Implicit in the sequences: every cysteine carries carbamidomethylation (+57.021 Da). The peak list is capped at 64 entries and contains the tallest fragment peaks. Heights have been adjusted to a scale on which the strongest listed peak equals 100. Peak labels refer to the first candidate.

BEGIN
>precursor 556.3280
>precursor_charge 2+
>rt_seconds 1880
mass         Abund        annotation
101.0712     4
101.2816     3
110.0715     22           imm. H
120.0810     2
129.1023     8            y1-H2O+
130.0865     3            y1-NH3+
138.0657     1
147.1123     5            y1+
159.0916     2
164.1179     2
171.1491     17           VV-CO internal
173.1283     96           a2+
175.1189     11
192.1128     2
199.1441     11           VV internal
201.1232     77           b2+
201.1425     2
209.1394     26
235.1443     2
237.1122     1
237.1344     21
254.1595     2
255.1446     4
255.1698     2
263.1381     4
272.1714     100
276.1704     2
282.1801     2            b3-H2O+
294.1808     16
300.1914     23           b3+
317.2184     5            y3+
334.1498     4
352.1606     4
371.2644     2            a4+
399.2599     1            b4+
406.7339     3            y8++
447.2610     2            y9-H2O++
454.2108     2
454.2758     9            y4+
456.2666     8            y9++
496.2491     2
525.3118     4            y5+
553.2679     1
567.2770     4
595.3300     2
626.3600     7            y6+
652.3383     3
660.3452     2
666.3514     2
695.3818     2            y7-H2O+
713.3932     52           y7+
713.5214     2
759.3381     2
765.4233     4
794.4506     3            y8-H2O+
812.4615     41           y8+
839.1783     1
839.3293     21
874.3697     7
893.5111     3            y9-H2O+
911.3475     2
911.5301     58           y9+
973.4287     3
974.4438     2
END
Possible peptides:
1) TVVVSTAHGLK	99%
Modifications: none
Formula: C49H86N14O15
Theoretical neutral mass: 1110.6397 Da
Precursor error: +1.6 ppm
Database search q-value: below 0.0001
Neutral mass: 1110.641 Da
Order not fixed by the main ion series: T1-V2, G9-L10

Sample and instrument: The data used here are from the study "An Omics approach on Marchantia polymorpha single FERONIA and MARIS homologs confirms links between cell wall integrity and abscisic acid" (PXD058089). Taxonomy: Marchantia polymorpha. Sample conditions: run type: fraction series; material: thallus with rhizoids; pooled conditions: Tak-1, Tak-2, Mpfer-1, Mpmri-1; extract: strong cation exchange fractionation; fraction: SCX fraction 8. Proteins were proteolysed with trypsin. Instrument and fragmentation method: Q Exactive Plus, HCD.